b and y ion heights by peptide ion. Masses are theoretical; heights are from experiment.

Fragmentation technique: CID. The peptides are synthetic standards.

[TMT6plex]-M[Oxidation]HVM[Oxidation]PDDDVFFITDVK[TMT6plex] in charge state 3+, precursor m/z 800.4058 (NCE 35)
376.276 26 y1
377.206 5 b1
380.688 2 b4²⁺
475.344 35 y2
476.289 7 y6²⁺
486.728 2 b6²⁺
514.265 3 b2
544.241 8 b7²⁺
549.823 2 y7²⁺
590.371 31 y3
601.755 38 b8²⁺
613.333 6 b3
651.289 77 b9²⁺
656.871 2 y9²⁺
691.419 76 y4
724.823 100 b10²⁺
760.368 21 b4
771.898 3 y11²⁺
804.503 4 y5
820.424 2 y12²⁺
854.899 64 b12²⁺
857.421 2 b5
905.423 25 b13²⁺
951.571 26 y6
962.937 68 b14²⁺
972.448 2 b6
1012.006 2 y15²⁺
1012.471 44 b15²⁺
1087.475 2 b7
1098.640 17 y7
1197.708 2 y8
1202.502 1 b8
1301.570 4 b9
1312.735 2 y9
1448.639 2 b10

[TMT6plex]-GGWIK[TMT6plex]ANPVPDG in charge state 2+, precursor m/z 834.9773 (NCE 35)
288.119 2 y3
530.292 1 b3
536.339 3 b6²⁺
593.361 27 b7²⁺
641.887 18 b8²⁺
643.377 3 b4
691.885 100 y11²⁺
797.461 35 b11²⁺
1000.634 1 b5
1026.578 1 y8
1071.672 2 b6
1185.714 6 b7
1381.836 3 b9
1382.763 2 y11

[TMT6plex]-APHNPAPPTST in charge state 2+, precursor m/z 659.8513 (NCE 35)
301.207 2 b1
405.198 2 y4
409.230 8 b6²⁺
457.756 4 b7²⁺
502.251 100 y5
535.319 10 b3
556.806 6 b9²⁺
573.288 2 y6
600.322 7 b10²⁺
649.362 15 b4
670.341 5 y7
746.415 1 b5
784.384 6 y8
817.452 92 b6
914.505 1 b7
1018.495 2 y10

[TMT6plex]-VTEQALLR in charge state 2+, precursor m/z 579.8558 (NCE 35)
175.119 15 y1
288.203 3 y2
300.695 1 y5²⁺
329.239 27 b1
401.287 3 y3
430.286 11 b2
472.324 7 y4
559.329 59 b3
600.383 48 y5
687.387 33 b4
729.425 14 y6
758.425 85 b5
830.473 95 y7
871.509 100 b6
984.593 48 b7

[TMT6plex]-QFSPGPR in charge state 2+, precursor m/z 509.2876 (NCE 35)
175.119 16 y1
213.627 2 y4²⁺
272.172 4 y2
329.193 3 y3
330.677 19 y6²⁺
358.229 53 b1
426.246 35 y4
513.278 7 y5
592.329 100 b3
660.346 51 y6
689.382 3 b4
746.403 56 b5
843.456 19 b6

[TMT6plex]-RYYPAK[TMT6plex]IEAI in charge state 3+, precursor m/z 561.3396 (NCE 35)
193.639 5 b1²⁺
203.139 5 y2
275.171 9 b2²⁺
356.703 14 b3²⁺
386.271 5 b1
405.229 9 b4²⁺
440.748 9 b5²⁺
445.266 5 y4
485.810 9 y7²⁺
619.377 64 b6²⁺
675.919 36 b7²⁺
712.398 9 b3
740.440 100 b8²⁺
775.958 45 b9²⁺
802.524 9 y5
970.613 9 y7

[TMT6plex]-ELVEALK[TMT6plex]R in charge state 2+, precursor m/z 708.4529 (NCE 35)
358.753 12 y4²⁺
359.213 59 b1
423.274 2 y5²⁺
472.297 67 b2
472.808 13 y6²⁺
529.350 100 y7²⁺
532.377 12 y2
571.365 49 b3
621.397 70 b7²⁺
645.461 14 y3
716.498 66 y4
771.445 22 b5
845.541 42 y5
884.529 16 b6
944.609 44 y6
1057.693 51 y7
1241.787 57 b7

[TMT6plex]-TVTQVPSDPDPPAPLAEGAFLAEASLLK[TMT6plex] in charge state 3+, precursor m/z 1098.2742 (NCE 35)
331.218 1 b1
376.276 41 y1
430.286 4 b2
489.360 58 y2
531.334 3 b3
602.444 21 y3
659.393 14 b4
674.906 1 y11²⁺
689.476 34 y4
758.461 100 b5
760.513 18 y5
831.487 2 y14²⁺
880.014 8 y15²⁺
889.556 18 y6
942.546 12 b7
960.593 16 y7
964.059 3 y17²⁺
1012.585 16 y18²⁺
1057.573 37 b8
1070.099 8 y19²⁺
1073.677 9 y8
1118.625 7 y20²⁺
1220.745 5 y9
1268.181 18 y23²⁺
1269.652 54 b10
1291.782 2 y10
1317.715 2 y24²⁺
1348.804 4 y11
1366.705 1 b11
1381.744 2 y25²⁺
1432.268 2 y26²⁺
1463.758 3 b12
1477.846 3 y12
1534.795 22 b13
1548.883 5 y13
1744.932 3 b15
1759.020 2 y15
1815.969 2 b16
1830.057 1 y16
1945.012 3 b17

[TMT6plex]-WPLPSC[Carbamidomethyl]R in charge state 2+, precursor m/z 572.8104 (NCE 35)
175.119 3 y1
416.250 42 b1
513.302 2 b2
519.234 7 y4
626.386 22 b3
632.318 2 y5
729.371 100 y6
810.471 4 b5
970.502 4 b6

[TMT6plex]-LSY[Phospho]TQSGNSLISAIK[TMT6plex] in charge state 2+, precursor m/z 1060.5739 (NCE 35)
343.254 16 b1
376.276 75 y1
430.286 10 b2
489.360 35 y2
560.397 31 y3
647.429 100 y4
673.316 8 b3
673.896 2 y11²⁺
760.513 47 y5
774.364 14 b4
845.934 1 y13²⁺
873.597 23 y6
889.450 2 y14²⁺
902.422 39 b5
960.629 33 y7
989.454 14 b6
1046.476 5 b7
1074.672 12 y8
1131.693 38 y9
1160.519 30 b8
1218.725 41 y10
1247.551 8 b9
1346.784 14 y11
1360.635 8 b10
1447.832 25 y12
1473.719 68 b11
1560.751 2 b12
1631.788 6 b13
1690.861 5 y13
1744.872 48 b14
1777.893 20 y14

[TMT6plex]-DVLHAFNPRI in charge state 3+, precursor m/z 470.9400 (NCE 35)
345.197 9 b1
347.708 100 b4²⁺
383.226 38 b5²⁺
385.256 13 y3
427.735 40 y7²⁺
444.266 12 b2
456.761 8 b6²⁺
499.299 24 y4
513.782 19 b7²⁺
533.811 10 y9²⁺
557.350 91 b3
646.367 63 y5
694.409 6 b4
717.404 72 y6
854.463 3 y7

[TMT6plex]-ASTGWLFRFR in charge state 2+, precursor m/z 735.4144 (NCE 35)
301.207 35 b1
322.187 24 y2
388.239 24 b2
462.764 12 y6²⁺
478.288 12 y3
489.287 41 b3
491.275 24 y7²⁺
541.798 12 y8²⁺
546.308 35 b4
574.824 100 b8²⁺
585.314 24 y9²⁺
625.357 24 y4
648.359 94 b9²⁺
738.441 6 y5
845.472 59 b6
924.520 18 y6
981.542 35 y7
992.540 41 b7
1082.589 18 y8
1148.641 35 b8
1169.621 24 y9
1295.710 76 b9

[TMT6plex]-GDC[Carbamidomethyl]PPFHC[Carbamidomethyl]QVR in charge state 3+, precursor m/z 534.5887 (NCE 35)
175.119 4 y1
274.187 2 y2
350.171 21 y5²⁺
402.246 63 y3
423.706 1 y6²⁺
472.232 11 y7²⁺
520.758 39 y8²⁺
562.277 100 y4
600.774 53 y9²⁺
659.302 3 b4
664.789 19 b9²⁺
699.336 45 y5
714.324 15 b10²⁺
846.404 13 y6
903.423 19 b6
943.457 19 y7
1040.509 2 y8